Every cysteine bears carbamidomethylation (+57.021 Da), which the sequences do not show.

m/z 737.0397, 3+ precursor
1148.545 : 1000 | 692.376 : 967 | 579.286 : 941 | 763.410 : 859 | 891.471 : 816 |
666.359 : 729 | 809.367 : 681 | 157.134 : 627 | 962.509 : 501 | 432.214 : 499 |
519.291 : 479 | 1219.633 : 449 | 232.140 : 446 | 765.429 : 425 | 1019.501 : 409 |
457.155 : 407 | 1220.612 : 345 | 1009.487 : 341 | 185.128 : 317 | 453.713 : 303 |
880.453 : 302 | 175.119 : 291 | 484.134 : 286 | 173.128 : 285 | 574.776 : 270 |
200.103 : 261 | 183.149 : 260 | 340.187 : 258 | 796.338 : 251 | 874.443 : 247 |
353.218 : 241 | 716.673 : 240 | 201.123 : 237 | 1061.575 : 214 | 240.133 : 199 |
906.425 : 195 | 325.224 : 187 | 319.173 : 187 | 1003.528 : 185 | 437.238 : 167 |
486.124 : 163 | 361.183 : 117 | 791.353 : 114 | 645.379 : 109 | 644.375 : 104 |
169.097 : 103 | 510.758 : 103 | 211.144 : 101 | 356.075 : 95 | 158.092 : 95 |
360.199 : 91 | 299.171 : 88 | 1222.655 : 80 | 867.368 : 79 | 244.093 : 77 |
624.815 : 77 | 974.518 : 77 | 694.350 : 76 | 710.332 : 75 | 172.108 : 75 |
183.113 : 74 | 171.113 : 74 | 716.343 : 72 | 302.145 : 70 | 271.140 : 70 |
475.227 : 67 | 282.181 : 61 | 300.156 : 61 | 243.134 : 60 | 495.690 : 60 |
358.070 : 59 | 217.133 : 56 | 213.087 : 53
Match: APALPDEDPLEVAQALFAEGR
Posterior probability: 99%
Not ruled out: none in contention
Modifications: none | Calculated monoisotopic mass: 2208.1063 Da | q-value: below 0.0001 | Taxon: Pseudomonas aeruginosa
Peak assignments:
- y1 +R, 175.119
- y2 +G, 232.140
- y3 +E, 361.183
- y4 +A, 432.214
- y5 +F, 579.286
- y6 +L, 692.376
- y7 +A, 763.410
- y8 +Q, 891.471
- y9 +A, 962.509
- y10 +V, 1061.575
- b2 +AP, 169.097
- b3 +A, 240.133
- b4 +L, 353.218
- b7 +PDE, 694.350
- b8 +D, 809.367
- b9 +P, 906.425
- b10 +L, 1019.501
- b11 +E, 1148.545
- y1-NH3, 158.092
- y8-NH3, 874.443
- y8-H2O²⁺, 437.238
- b8-H2O, 791.353
- a4, 325.224
- internal-AL-CO, 157.134
- internal-VA, 171.113
- internal-AQ-CO, 172.108
- internal-LP-CO, 183.149
- internal-AL, 185.128
- internal-AQ, 200.103
- internal-LP, 211.144
- internal-PD, 213.087
- internal-LE, 243.134
- internal-AQA, 271.140
- internal-PAL, 282.181
- internal-VAQ, 299.171
- internal-EVA, 300.156
- internal-PLE, 340.187
- internal-PDED, 457.155

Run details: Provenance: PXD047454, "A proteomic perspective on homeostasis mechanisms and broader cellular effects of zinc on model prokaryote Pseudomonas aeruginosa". Source organism: Pseudomonas aeruginosa PAO1. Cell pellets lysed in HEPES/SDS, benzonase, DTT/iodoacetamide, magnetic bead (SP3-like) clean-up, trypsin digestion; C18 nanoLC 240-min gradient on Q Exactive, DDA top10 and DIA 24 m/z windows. Sample conditions: material: cells; medium: M9 minimal medium; time: 16 h (mid-log phase). Enzyme used for proteolysis: trypsin. Instrument: Q Exactive.